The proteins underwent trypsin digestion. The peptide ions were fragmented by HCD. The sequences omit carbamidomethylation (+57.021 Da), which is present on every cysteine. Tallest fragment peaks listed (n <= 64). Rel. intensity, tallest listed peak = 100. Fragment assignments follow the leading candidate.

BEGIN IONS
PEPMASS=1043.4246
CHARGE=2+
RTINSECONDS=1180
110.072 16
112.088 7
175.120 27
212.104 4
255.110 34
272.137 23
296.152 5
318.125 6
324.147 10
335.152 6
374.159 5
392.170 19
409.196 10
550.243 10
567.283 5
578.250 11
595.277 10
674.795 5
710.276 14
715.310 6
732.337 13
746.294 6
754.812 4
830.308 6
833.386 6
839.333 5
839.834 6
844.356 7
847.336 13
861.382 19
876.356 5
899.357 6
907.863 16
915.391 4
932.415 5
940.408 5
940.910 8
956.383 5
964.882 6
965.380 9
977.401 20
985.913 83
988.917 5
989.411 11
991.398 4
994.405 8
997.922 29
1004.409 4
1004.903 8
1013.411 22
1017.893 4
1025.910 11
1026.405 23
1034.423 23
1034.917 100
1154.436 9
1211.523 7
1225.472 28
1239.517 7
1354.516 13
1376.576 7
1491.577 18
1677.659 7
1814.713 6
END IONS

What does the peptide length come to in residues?
15 residues long.

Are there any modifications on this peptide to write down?
No, none to report.

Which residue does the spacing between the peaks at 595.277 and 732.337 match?
Between the peaks lies a gap of 137.060, matching histidine (H), for which the residue mass is 137.059.

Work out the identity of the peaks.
[(110.072, "imm(H)"), (112.088, "imm(R-NH3)"), (175.120, "y1"), (255.110, "b2-NH3"), (272.137, "b2"), (296.152, "int(HW-CO)"), (318.125, "y2-NH3"), (324.147, "int(HW)"), (335.152, "y2"), (392.170, "b3-NH3"), (409.196, "b3"), (550.243, "y4"), (567.283, "a4"), (578.250, "b4-NH3"), (595.277, "b4"), (710.276, "y5"), (715.310, "b5-NH3"), (732.337, "b5"), (746.294, "y11++"), (830.308, "y6-NH3"), (833.386, "a6"), (839.333, "y12++"), (839.834, "y12++ M+1"), (844.356, "b6-NH3"), (847.336, "y6"), (861.382, "b6"), (876.356, "b13++"), (907.863, "y13++"), (915.391, "b7-NH3"), (932.415, "b7"), (977.401, "y14-NH3++"), (985.913, "y14++"), (994.405, "y7"), (1034.423, "prec-H2O++"), (1034.917, "prec-NH3++"), (1154.436, "y8"), (1211.523, "a9"), (1225.472, "y9"), (1239.517, "b9"), (1354.516, "y10"), (1376.576, "b10"), (1491.577, "y11"), (1677.659, "y12"), (1814.713, "y13")]

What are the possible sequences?
* DRHWHEACFHCSQCR: 0.99

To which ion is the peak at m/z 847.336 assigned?
At m/z 847.336: y6, corresponding to the last 6 residues (HCSQCR), charge 1+.

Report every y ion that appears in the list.
y1, y2, y4, y5, y6, y7, y8, y9, y10, y11, y12, y13 and y14.

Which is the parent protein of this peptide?
Four and a half LIM domains protein 2 (FHL2, Q14192), residues 58 to 72.